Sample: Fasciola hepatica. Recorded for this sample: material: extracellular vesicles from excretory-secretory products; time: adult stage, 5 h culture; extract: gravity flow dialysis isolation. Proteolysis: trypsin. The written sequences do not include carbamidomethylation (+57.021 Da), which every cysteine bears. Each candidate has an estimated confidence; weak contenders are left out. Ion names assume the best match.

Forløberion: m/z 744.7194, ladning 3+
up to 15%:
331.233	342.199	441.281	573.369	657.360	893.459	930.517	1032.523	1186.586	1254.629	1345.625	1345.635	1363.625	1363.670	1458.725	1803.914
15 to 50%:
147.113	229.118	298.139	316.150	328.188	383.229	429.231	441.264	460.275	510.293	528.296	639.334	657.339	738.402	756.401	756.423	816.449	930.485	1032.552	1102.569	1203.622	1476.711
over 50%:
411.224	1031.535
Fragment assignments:
| m/z | ion |
|---|---|
| 147.113 | y1 |
| 229.118 | int. VE |
| 298.139 | b3-H2O |
| 316.150 | b3 |
| 328.188 | int. VEV |
| 331.233 | y3 |
| 342.199 | int. IVE |
| 411.224 | b4-H2O |
| 429.231 | b4 |
| 460.275 | y4 |
| 510.293 | b5-H2O |
| 528.296 | b5 |
| 639.334 | b6-H2O |
| 657.339 | b6 |
| 738.402 | b7-H2O |
| 756.423 | b7 |
| 816.449 | y7 |
| 893.459 | y16-H2O^2 |
| 930.485 | y8 |
| 1031.535 | y9 |
| 1102.569 | y10 |
| 1186.586 | y11-NH3 |
| 1203.622 | y11 |
| 1345.635 | y12-H2O |
| 1458.725 | y13-H2O |
| 1476.711 | y13 |
| 1803.914 | y16 |
Call: ESVIVEVLCTATNNEIEAIK
Probability: 99%
Mods: only the fixed ones | Molecular formula: C95H162N24O35S | Theoretical neutral mass: 2231.1355 Da | Intensity explained: 79% | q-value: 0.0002 | Species: Fasciola hepatica | Order not fixed by the main ion series: E1-V3, L8-C9, N14-I16, A18-I19